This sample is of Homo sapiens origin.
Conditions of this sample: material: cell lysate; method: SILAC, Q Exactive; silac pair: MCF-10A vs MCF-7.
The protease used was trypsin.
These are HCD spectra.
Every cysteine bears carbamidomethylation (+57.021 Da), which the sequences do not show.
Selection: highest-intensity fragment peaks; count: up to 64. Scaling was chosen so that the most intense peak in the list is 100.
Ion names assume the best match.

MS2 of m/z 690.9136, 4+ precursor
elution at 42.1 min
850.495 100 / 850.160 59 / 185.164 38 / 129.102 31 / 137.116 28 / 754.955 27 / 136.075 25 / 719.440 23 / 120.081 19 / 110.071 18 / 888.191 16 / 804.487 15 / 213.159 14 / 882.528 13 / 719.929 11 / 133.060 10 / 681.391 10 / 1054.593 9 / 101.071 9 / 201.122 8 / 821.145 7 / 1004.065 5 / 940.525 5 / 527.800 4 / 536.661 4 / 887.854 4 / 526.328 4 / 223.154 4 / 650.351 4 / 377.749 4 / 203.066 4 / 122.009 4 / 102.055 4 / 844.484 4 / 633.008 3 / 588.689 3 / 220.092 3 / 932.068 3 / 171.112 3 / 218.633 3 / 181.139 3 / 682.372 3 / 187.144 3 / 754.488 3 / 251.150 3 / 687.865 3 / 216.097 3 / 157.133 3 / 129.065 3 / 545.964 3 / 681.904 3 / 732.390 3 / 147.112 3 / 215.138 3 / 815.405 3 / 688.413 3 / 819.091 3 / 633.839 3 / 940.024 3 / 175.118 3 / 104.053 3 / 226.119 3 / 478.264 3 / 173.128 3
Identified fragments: y1 (175.12); a2 (185.16); b2 (213.16); y7++ (377.75); b11++ (527.80); y16+++ (536.66); b15-H2O++ (681.90); y14++ (719.44); y7 (754.49); y15++ (754.96); y16++ (804.49); y25+++ (821.15); y26+++ (850.16); y26+++ 13C (850.50); y27+++ (887.85); y19++ (932.07); b20++ (940.02); b20++ 13C (940.53); b21++ (1004.07); b11 (1054.59)
Candidates:
1. VISSANRAVVGVVAGGGRIDKPILKAGR (probable, 90%)
Mods: none; Calculated monoisotopic mass: 2759.6246 Da; Mass error: +0.2 ppm; Backbone bonds with an ion: 11 of 27; Observed mass: 2759.625 Da